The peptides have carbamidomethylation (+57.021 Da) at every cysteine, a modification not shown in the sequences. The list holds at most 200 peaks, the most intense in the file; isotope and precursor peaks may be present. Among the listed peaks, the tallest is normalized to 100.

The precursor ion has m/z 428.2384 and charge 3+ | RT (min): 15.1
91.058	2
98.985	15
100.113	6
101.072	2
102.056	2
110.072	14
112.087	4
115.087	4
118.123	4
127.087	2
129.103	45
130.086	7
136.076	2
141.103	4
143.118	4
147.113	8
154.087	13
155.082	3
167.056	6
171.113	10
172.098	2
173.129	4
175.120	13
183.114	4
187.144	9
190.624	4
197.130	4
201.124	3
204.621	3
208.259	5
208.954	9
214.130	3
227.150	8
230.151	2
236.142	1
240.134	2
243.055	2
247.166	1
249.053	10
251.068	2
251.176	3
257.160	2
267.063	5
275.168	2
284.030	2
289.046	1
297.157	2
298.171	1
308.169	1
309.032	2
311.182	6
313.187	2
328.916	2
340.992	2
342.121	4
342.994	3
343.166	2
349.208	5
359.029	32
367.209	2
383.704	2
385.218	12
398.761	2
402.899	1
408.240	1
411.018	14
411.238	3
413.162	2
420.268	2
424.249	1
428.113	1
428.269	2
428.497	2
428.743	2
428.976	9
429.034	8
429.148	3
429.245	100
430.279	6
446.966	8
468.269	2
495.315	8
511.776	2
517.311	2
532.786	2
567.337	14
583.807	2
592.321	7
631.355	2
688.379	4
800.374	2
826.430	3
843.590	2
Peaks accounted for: 175.120 = y1 +R | 430.279 = y4 +GVV | 517.311 = y5 +S | 631.355 = y6 +N | 688.379 = y7 +G | 592.321 = y11++ | 201.124 = b2 +VT | 298.171 = b5++ +RTH | 383.704 = b7++ +GN | 257.160 = y2-NH3 | 532.786 = y10-H2O++ | 583.807 = y11-NH3++ | 183.114 = b2-H2O | 173.129 = a2 | 110.072 = imm(H) | 112.087 = imm(R-NH3)
Rank 1: VTRTHGNSGVVR
ID confidence: very strong
Could also be: nothing close
Molecular formula: C52H91N21O17 | Theoretical neutral mass: 1281.6902 Da | Precursor mass error: +2.5 ppm | Matched intensity: 13% | Measured neutral mass: 1281.693 Da

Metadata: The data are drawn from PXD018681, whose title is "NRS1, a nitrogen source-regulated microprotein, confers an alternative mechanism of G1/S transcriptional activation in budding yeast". Organism(s): Saccharomyces cerevisiae. Recorded for this sample: strain: S288C (BY4741); material: cells; extract: anti-MYC immunoprecipitate. The digesting enzyme was trypsin. The instrument in this experiment was Q Exactive HF.